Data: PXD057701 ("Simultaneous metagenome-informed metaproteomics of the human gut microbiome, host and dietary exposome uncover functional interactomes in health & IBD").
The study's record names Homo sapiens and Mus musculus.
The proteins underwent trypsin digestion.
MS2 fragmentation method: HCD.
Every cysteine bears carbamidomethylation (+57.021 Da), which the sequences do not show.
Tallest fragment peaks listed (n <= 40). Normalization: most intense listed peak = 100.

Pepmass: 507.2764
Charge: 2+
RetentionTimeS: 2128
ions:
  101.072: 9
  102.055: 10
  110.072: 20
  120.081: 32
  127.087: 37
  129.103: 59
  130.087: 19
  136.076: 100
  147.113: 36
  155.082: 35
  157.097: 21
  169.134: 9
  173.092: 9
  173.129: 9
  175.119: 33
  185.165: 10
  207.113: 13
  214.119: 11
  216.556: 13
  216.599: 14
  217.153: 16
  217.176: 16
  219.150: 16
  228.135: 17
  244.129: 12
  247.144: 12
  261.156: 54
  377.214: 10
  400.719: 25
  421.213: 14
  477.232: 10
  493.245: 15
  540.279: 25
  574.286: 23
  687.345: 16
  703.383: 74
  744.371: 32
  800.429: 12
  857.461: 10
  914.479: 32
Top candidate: VGGPPLSCVK
Assignment confidence: near certain, 99%
Next best: n/a
PTMs: only the fixed ones
Precursor mass error: +0.7 ppm
Intensity explained: 33%
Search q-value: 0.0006
Source protein: Lactotransferrin (Ltf, P08071)
Position in protein: 47-56
Neutral mass: 1012.538 Da
Stretches of unproven order: P5-L6, S7-V9
Marked peaks: a2 (129.103), y1-NH3 (130.087), y1 (147.113), b2 (157.097), b3 (214.119), y7^2 (400.719), y4 (493.245), y6 (703.383), y7 (800.429), y8 (857.461), y9 (914.479)